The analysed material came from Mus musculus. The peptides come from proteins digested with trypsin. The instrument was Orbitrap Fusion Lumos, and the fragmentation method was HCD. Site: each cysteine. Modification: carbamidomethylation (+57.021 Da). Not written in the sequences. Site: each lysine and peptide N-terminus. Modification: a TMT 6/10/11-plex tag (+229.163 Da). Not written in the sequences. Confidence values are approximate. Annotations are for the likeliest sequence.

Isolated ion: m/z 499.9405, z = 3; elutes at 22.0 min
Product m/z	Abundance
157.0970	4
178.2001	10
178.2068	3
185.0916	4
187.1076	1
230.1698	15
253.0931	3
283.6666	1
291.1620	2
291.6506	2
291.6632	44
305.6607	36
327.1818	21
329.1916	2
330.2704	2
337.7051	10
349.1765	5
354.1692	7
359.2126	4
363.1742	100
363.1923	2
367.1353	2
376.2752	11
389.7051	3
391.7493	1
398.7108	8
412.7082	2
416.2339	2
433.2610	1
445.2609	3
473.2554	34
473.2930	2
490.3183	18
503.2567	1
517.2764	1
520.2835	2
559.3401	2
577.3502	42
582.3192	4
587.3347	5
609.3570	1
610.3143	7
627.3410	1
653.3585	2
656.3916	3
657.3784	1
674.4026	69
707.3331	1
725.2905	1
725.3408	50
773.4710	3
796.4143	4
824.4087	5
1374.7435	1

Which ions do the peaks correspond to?
376.2752 [y1+ +K], 490.3183 [y2+ +N], 577.3502 [y3+ +S], 674.4026 [y4+ +P], 337.7051 [y4++], 773.4710 [y5+ +V], 359.2126 [b1+ +E], 416.2339 [b2+ +G], 473.2554 [b3+ +G], 610.3143 [b4+ +H], 305.6607 [b4++], 725.3408 [b5+ +D], 363.1742 [b5++], 824.4087 [b6+ +V], 412.7082 [b6++], 473.2930 [y2-NH3+], 559.3401 [y3-H2O+], 656.3916 [y4-H2O+], 657.3784 [y4-NH3+], 329.1916 [y4-NH3++], 707.3331 [b5-H2O+], 354.1692 [b5-H2O++], 445.2609 [a3+], 582.3192 [a4+], 796.4143 [a6+], 157.0970 [internal PS-CO], 185.0916 [internal PS], 253.0931 [internal HD], 367.1353 [internal GGHD], 230.1698 [tag ion]

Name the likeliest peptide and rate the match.
EGGHDVPSNK, 99%